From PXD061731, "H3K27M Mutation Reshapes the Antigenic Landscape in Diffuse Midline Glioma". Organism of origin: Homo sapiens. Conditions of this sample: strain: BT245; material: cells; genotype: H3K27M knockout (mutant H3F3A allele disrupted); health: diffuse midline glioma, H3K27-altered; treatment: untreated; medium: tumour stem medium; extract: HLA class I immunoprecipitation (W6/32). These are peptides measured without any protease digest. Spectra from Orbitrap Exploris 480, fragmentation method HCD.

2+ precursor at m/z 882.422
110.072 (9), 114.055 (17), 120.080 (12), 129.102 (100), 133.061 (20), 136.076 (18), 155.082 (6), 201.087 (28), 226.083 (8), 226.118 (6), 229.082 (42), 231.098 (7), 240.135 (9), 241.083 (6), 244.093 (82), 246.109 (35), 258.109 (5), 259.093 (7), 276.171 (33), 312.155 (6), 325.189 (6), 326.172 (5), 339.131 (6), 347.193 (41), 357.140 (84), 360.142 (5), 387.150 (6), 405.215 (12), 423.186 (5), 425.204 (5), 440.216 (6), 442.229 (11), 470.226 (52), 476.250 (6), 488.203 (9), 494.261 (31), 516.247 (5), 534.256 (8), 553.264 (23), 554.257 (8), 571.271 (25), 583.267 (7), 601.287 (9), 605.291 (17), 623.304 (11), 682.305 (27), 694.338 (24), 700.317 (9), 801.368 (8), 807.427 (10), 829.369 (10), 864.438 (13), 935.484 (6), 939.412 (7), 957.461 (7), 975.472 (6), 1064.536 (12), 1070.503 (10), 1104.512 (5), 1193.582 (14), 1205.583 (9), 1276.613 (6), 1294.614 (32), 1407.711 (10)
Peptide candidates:
* (ac)-ADQLTEEQIAEFKEA - 0.99
Modifications: acetylation on the N-terminus
Calculated mass: 1762.8261 Da
Cleavages seen: 12 of 14
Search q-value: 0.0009
From protein: Calmodulin-1 (CALM1, P0DP23)
Residues: 2-16
Neutral mass: 1762.829 Da
Order not shown by the fragments: K13-A15
Annotated peaks:
114.06	b1
120.08	immonium F
201.09	a2
229.08	b2
231.10	int TE
241.08	int EE-H2O
244.09	int DQ
258.11	int EQ
259.09	int EE
276.17	int FK
339.13	b3-H2O
347.19	y3
357.14	b3
360.14	int TEE
387.15	int EEQ
405.22	int EFK
442.23	a4
470.23	b4
476.25	y4-H2O
488.20	int TEEQ
494.26	y4
534.26	int EFKE
553.26	b5-H2O
571.27	b5
605.29	y5-H2O
623.30	y5
682.31	b6-H2O
694.34	y6
700.32	b6
807.43	y7
935.48	y8
939.41	b8-H2O
1064.54	y9
1070.50	b9
1193.58	y10
1276.61	y11-H2O
1294.61	y11
1407.71	y12